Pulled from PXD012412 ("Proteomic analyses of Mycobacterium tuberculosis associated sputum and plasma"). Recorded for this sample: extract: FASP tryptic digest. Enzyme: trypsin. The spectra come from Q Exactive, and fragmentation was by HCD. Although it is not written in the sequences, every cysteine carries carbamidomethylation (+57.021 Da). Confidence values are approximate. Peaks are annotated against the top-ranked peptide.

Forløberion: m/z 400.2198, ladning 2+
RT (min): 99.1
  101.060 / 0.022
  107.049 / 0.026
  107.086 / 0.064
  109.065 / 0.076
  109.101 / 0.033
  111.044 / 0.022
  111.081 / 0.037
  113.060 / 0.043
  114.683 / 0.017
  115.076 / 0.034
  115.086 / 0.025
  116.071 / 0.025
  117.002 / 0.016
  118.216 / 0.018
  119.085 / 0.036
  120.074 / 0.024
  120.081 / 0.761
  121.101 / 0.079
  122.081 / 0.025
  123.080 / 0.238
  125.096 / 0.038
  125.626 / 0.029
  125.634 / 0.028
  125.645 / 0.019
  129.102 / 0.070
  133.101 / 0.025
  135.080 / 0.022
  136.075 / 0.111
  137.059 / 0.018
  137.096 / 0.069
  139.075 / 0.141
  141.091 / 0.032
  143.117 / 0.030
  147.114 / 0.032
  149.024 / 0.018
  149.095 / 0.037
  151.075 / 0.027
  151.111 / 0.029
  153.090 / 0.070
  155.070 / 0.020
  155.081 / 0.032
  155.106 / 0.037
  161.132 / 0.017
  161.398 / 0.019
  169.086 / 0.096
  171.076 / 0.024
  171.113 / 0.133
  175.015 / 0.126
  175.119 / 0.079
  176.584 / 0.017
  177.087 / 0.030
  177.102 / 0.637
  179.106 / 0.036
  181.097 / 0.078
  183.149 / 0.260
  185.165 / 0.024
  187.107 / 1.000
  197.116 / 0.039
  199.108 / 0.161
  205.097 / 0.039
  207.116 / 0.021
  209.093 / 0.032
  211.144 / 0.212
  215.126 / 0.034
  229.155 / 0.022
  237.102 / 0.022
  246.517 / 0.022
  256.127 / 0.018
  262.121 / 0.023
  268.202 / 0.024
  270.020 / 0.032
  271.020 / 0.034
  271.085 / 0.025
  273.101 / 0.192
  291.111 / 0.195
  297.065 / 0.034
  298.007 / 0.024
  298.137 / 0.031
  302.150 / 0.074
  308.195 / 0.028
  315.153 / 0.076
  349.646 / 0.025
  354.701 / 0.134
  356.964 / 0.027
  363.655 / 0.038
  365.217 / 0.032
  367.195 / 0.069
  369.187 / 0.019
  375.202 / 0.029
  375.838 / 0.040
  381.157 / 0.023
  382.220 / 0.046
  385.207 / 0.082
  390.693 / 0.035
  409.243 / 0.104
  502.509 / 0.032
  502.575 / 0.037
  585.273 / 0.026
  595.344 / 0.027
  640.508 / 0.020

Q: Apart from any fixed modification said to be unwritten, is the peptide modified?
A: Modifications to report: none.

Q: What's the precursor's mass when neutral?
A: Using (m/z − 1.00728) × 2, the mass is 798.425 Da.

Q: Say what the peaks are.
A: 120.081 immonium F, 177.102 a2, 187.107 y2, 205.097 b2, 302.150 b3, 308.195 internal PLP, 367.195 y4-H2O, 385.207 y4, 409.243 internal PLPT, 595.344 y6

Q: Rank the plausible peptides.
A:
* GFPLPTPA - very likely